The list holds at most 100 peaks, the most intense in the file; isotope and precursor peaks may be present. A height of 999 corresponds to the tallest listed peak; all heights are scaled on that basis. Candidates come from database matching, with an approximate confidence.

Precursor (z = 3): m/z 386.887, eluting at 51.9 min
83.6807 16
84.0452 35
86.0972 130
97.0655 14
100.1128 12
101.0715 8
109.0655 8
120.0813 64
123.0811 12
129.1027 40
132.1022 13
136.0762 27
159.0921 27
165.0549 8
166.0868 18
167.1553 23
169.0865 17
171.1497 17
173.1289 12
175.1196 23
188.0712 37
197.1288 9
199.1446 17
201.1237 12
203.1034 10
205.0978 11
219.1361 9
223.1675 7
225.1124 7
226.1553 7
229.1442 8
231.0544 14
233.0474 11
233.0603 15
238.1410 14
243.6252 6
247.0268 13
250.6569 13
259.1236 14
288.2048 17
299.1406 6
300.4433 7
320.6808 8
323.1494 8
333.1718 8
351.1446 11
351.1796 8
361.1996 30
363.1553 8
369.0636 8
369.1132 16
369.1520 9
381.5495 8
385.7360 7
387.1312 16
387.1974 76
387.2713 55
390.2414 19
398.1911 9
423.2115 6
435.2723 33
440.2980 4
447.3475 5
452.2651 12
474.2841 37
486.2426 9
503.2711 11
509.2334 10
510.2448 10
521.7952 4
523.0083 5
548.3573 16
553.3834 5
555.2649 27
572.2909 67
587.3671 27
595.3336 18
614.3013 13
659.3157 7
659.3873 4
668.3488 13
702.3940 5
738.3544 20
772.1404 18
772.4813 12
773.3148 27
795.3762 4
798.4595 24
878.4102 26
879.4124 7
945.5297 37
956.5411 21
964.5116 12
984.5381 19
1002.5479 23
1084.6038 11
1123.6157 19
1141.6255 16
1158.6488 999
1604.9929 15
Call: GRSRDILWR - 99%
Mods: none
Monoisotopic mass: 1157.6418 Da
Explained intensity: 54%
Bonds covered: 6 of 8
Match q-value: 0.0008
From protein: Nucleoporin NDC1 (NDC1, Q9BTX1)
Observed mass: 1157.639 Da
Marked peaks:
| m/z | ion |
|---|---|
| 1158.6488 | parent+ |
| 86.0972 | L/I immonium |
| 572.2909 | b5+ |
| 945.5297 | y7+ |
| 474.2841 | y3+ |
| 361.1996 | y2+ |
| 587.3671 | y4+ |
| 555.2649 | b5-NH3+ |
| 159.0921 | W immonium |
| 798.4595 | b7+ |
| 175.1196 | y1+ |
| 956.5411 | a8+ |
| 984.5381 | b8+ |
| 668.3488 | b6-NH3+ |
| 1084.6038 | y8-NH3+ |
| 702.3940 | y5+ |

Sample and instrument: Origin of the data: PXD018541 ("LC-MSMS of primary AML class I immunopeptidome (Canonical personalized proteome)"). Species of origin: Homo sapiens. Recorded for this sample: material: xenograft tumor from NSG mouse; clinical group: acute myeloid leukemia; extract: MHC class I peptides. Digestion protocol: none (no protease). The measurements were made on Q Exactive HF.